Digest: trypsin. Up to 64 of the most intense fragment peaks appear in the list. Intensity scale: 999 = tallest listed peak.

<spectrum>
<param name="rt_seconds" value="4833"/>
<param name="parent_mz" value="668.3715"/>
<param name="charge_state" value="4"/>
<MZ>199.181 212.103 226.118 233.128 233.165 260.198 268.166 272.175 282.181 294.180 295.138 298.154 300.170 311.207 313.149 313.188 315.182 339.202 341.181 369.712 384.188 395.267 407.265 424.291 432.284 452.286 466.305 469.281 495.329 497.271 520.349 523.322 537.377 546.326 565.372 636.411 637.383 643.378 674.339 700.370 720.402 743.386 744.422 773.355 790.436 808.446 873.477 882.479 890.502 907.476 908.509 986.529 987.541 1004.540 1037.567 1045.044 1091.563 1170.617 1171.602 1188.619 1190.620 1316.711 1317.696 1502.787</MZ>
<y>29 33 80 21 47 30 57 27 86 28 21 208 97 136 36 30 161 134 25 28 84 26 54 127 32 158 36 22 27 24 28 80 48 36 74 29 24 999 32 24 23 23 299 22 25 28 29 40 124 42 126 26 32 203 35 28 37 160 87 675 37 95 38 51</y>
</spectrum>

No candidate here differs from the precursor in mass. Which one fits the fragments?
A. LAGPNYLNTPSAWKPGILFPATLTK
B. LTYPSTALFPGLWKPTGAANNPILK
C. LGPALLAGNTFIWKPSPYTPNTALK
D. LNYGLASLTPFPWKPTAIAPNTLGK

Choice C (LGPALLAGNTFIWKPSPYTPNTALK).

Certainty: 99%
Peak identities: 260.198 = y2; 432.284 = y4; 546.326 = y5; 643.378 = y6; 744.422 = y7; 907.476 = y8; 1004.540 = y9; 1091.563 = y10; 1188.619 = y11; 1316.711 = y12; 1502.787 = y13; 808.446 = y14++; 268.166 = b3; 339.202 = b4; 452.286 = b5; 565.372 = b6; 636.411 = b7; 908.509 = b10; 882.479 = b17++; 1170.617 = b22++; 313.188 = y6-H2O++; 986.529 = y9-H2O; 1171.602 = y11-NH3; 743.386 = y13-NH3++; 1045.044 = y19-NH3++; 790.436 = b9-NH3; 890.502 = b10-H2O; 1037.567 = b11-H2O; 873.477 = b17-H2O++; 311.207 = a4; 424.291 = a5; 537.377 = a6; 212.103 = int PN; 226.118 = int GPA; 272.175 = int IW-CO; 282.181 = int PAL; 295.138 = int TPN-H2O; 300.170 = int IW; 313.149 = int TPN; 315.182 = int WK; 384.188 = int PNTA; 395.267 = int PALL; 466.305 = int PALLA; 497.271 = int PNTAL; 523.322 = int PALLAG